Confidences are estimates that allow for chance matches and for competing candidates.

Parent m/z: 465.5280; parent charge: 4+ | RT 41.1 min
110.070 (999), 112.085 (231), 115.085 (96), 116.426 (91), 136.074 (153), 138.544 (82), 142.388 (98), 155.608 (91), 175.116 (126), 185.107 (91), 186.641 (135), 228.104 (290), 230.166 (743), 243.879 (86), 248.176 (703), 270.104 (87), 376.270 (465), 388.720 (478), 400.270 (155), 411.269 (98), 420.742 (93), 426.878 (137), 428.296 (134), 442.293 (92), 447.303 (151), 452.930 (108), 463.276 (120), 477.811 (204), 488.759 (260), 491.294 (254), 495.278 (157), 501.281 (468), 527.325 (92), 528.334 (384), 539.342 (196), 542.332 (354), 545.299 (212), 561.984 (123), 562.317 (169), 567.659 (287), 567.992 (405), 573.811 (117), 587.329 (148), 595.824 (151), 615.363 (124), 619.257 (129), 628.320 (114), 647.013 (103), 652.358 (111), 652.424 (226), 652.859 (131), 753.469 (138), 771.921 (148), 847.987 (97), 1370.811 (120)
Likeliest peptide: (+229.16)-GIRLTIAEERDK(+229.16) (confidence 99%)
Modified residues: a TMT 6/10/11-plex tag on the N-terminus and a TMT 6/10/11-plex tag on K12
Precursor mass error: -11.4 ppm
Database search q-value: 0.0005
Observed mass: 1858.083 Da
Fragment ions:
whole tag 230.166
y4^2+ 388.720
y1 376.270
b8^2+ 542.332
y6^2+ 488.759
y2 491.294
imm R-NH3 112.085
b4-NH3 652.424
y7^2+ 545.299
b7^2+ 477.811
b3-NH3 539.342
b11^3+ 495.278
b2 400.270
y8^2+ 595.824
b5-NH3 753.469
y9^2+ isotope 652.859
y9^2+ 652.358
b6^2+ 442.293

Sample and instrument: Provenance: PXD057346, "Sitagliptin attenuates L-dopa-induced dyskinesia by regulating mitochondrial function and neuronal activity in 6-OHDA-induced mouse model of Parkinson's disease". Organism of origin: Mus musculus. Recorded for this sample: run type: fraction series; material: striatum; mixed conditions: vehicle + L-dopa and sitagliptin + L-dopa; fraction: fraction 07. Peptides were produced with trypsin as the protease. Instrument: Orbitrap Exploris 240 (fragmentation by HCD).